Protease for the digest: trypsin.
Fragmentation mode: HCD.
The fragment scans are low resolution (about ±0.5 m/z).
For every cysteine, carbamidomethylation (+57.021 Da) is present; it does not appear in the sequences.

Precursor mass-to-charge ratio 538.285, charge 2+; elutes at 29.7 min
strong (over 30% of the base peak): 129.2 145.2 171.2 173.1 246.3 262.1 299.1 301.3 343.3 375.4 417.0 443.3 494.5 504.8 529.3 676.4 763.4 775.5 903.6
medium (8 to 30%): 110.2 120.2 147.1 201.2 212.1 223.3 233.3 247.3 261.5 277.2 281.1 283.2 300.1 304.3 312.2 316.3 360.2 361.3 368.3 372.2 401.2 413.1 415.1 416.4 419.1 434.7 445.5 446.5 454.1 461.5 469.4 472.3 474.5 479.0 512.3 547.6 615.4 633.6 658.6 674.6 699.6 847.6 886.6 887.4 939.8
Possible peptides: {"TAQVETAIDK": 0.99}
Monoisotopic mass: 1074.5557 Da
Intensity explained: 33%
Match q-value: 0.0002
Observed mass: 1074.555 Da
Order not shown by the fragments: T1-A2, E5-A7
Peak annotations: 129.2 is y1-H2O, 145.2 is a2, 147.1 is y1, 173.1 is b2, 262.1 is y2, 283.2 is b3-H2O, 301.3 is b3, 375.4 is y3, 512.3 is b5-NH3, 676.4 is y6, 775.5 is y7, 886.6 is y8-NH3, 903.6 is y8